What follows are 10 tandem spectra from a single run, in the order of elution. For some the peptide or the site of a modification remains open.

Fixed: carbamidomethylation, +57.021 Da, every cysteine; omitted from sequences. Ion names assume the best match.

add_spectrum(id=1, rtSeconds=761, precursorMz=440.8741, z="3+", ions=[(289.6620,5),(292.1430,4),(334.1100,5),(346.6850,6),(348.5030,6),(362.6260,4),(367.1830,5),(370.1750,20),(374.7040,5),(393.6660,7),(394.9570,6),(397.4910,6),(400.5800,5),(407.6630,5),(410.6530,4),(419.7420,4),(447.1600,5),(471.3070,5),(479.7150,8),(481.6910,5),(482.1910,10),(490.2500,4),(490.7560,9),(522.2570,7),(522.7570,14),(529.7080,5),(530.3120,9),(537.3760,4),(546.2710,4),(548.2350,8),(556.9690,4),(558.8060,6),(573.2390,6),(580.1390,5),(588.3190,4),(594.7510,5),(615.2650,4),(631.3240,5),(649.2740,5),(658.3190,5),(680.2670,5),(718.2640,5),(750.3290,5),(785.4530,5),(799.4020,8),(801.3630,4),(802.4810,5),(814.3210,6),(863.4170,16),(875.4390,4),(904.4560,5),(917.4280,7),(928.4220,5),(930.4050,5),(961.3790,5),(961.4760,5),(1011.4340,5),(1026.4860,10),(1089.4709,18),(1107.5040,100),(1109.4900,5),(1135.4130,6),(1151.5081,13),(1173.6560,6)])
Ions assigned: y9 = 1107.5040, y9-18 = 1089.4709, y7 = 863.4170, y4 = 530.3120, b5 = 573.2390
Peptide: VNPM[+15.9949]DAM[+15.9949]VHFK - 65%

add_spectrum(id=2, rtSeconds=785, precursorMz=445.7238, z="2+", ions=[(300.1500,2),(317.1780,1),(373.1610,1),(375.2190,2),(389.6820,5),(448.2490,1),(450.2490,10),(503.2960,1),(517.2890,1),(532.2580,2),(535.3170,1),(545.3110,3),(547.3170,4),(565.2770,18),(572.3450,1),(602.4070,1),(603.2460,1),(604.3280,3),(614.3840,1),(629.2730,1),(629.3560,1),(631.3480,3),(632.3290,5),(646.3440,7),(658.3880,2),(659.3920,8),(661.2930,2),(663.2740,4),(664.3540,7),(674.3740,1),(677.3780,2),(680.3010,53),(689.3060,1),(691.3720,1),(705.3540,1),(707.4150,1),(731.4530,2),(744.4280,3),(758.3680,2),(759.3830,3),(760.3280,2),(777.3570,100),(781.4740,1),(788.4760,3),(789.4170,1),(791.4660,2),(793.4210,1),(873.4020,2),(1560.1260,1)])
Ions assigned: y6 = 777.3570, y5 = 680.3010, y4 = 565.2770, y3 = 450.2490, y5-17 = 663.2740, y6-17 = 760.3280
Peptide: IPDDFQR - 95%

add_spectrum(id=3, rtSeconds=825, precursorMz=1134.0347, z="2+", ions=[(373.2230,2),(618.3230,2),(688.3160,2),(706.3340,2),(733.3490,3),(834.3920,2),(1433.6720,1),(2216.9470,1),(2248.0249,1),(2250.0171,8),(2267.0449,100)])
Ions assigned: prec = 2267.0449, y7 = 733.3490, y3 = 373.2230, b8 = 834.3920, y6 = 618.3230, b7 = 706.3340, b7-18 = 688.3160, y14 = 1433.6720
Peptide: SSDTTTLQANSNTNVDSSAPTR - 60%

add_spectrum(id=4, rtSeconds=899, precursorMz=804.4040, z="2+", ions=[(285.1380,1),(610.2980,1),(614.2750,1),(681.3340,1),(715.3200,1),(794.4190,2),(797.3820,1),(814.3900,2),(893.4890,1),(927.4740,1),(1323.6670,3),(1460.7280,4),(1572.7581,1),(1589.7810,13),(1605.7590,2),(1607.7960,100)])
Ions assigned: prec = 1607.7960, y14 = 1460.7280, y13 = 1323.6670, b7 = 814.3900, y8 = 794.4190, b5 = 614.2750, y9 = 893.4890, y7 = 681.3340, b2 = 285.1380, b8 = 927.4740, b6 = 715.3200, y6 = 610.2980
Peptide: FHTNNTVLATGGYGR - 90%

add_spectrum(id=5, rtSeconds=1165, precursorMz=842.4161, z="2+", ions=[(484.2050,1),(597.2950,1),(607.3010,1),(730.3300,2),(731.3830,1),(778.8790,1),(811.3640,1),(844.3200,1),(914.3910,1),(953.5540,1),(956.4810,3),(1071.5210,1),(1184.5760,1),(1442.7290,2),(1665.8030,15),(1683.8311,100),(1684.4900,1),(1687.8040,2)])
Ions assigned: prec = 1683.8311, y8 = 953.5540, b8-17 = 914.3910
Peptide: QDQETESIKYPAFK - 60%

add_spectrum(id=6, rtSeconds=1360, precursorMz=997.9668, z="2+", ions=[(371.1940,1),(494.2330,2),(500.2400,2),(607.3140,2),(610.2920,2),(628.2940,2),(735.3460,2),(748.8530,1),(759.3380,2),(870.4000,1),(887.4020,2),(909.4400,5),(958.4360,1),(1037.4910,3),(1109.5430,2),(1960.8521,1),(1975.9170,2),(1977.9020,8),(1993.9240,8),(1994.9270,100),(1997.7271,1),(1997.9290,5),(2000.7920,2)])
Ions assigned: prec = 1994.9270, y8 = 909.4400, y9 = 1037.4910, b6 = 759.3380, b5-18 = 610.2920, b4 = 500.2400, b7 = 887.4020, y4 = 494.2330, y5 = 607.3140, b5 = 628.2940, b3 = 371.1940, b8 = 958.4360
Peptide: EQIEQMQAQSSQIMSEK - 90%

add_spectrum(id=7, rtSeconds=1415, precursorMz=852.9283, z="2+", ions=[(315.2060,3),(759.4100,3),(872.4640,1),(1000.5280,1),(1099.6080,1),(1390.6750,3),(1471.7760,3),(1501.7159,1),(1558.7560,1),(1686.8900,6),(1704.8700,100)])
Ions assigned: prec = 1704.8700, y3 = 315.2060, b12 = 1390.6750, y9 = 1000.5280, y8 = 872.4640, b14 = 1558.7560, y10 = 1099.6080
Peptide: FSEELVQHSSFVPAK - 90%

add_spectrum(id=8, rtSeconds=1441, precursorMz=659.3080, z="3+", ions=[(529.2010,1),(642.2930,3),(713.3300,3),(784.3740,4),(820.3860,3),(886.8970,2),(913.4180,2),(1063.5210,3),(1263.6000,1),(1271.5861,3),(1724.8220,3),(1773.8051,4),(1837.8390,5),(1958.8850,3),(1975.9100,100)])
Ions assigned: prec = 1975.9100, b7 = 784.3740, y9 = 1063.5210, y7 = 820.3860, b5 = 642.2930, b11 = 1271.5861, b6 = 713.3300, b15(2+) = 886.8970, b8 = 913.4180, y11 = 1263.6000, b4 = 529.2010
Peptide: HDEFLAAEDKDWTVDGK - 90%

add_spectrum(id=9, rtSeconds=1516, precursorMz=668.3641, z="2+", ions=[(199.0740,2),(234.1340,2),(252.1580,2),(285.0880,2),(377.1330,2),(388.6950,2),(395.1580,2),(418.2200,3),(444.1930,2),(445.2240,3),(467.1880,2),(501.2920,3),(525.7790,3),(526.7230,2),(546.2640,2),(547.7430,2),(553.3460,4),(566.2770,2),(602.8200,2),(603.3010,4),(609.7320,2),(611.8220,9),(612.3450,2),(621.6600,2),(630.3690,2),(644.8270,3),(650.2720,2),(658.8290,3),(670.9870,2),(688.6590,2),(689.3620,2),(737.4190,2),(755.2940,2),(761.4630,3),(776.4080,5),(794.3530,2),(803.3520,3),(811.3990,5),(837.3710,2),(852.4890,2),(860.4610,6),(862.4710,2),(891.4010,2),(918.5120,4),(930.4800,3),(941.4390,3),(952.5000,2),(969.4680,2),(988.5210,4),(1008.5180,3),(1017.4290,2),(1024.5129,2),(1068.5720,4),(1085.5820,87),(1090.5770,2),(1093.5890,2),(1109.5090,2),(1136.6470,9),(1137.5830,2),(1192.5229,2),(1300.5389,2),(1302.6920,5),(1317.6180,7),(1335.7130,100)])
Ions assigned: prec = 1335.7130, y9 = 1085.5820, y10(2+) = 611.8220, y7 = 860.4610, b8 = 918.5120, y10-17(2+) = 603.3010, y8 = 988.5210, y3 = 418.2200, y10-18(2+) = 602.8200
Peptide: IHPQTIIDGWR - 95%

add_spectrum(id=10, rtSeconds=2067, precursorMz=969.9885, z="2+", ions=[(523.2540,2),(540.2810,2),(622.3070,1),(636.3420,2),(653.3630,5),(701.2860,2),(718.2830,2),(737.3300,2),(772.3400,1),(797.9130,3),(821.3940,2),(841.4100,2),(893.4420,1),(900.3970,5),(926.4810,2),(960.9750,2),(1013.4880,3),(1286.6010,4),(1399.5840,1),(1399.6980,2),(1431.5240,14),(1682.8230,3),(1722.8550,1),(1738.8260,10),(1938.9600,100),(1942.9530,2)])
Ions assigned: prec = 1938.9600, y16 = 1738.8260, y8 = 900.3970, b7 = 653.3630, y11 = 1286.6010, y9 = 1013.4880, b6 = 540.2810, b6-17 = 523.2540, y12 = 1399.6980, y7 = 737.3300, b9 = 926.4810, b7-17 = 636.3420, prec-18(2+) = 960.9750, y15(2+) = 841.4100, y6 = 622.3070
Peptide: SLGPNAICLIYDSAETSK - 90%

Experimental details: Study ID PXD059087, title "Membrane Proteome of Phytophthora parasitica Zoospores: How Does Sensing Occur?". organism=Phytophthora nicotianae. Conditions of this sample: material: zoospore flagella membrane fraction; time: zoospore stage; medium: V8 liquid medium, then 2% water agar for 7 days, zoospores released in water; extract: membrane-enriched (Mem-PER), SDS-PAGE gel band in-gel tryptic digest. Digestion enzyme: trypsin. Instrument used: timsTOF Pro.